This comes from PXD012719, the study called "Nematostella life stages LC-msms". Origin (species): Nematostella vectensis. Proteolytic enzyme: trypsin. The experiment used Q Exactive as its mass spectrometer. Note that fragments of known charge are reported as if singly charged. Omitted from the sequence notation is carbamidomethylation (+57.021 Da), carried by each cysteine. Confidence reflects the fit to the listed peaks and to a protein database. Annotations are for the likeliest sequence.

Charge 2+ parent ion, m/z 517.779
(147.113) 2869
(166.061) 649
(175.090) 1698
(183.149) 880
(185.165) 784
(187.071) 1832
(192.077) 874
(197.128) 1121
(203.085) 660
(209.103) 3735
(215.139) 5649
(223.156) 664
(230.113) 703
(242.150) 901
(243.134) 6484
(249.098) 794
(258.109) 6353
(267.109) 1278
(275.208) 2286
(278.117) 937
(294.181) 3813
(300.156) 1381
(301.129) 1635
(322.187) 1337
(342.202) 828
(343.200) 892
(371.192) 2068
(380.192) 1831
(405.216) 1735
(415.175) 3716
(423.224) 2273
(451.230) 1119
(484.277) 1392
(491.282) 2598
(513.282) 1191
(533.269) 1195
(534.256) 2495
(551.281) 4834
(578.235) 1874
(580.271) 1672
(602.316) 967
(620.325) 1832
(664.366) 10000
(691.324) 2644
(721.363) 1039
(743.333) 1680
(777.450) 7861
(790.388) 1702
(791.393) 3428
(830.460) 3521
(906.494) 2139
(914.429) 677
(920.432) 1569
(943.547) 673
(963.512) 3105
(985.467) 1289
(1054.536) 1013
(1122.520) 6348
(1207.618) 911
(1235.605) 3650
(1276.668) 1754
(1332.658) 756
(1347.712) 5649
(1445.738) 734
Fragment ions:
147.113  y1 +K
294.181  y2 +F
423.224  y3 +E
551.281  y4 +Q
664.366  y5 +L
777.450  y6 +L
906.494  y7 +E
963.512  y8 +G
258.109  b3 +AGE
371.192  b4 +L
484.277  b5 +L
405.216  y3-H2O
533.269  y4-H2O
534.256  y4-NH3
230.113  a3
343.200  a4
300.156  internal GEL
Possible sequences:
1) AGELLQEFK | 0.99
Chemical formula: C47H75N11O15
Bond coverage: 8 of 8
Species: Nematostella vectensis
Residues the ladder does not order: none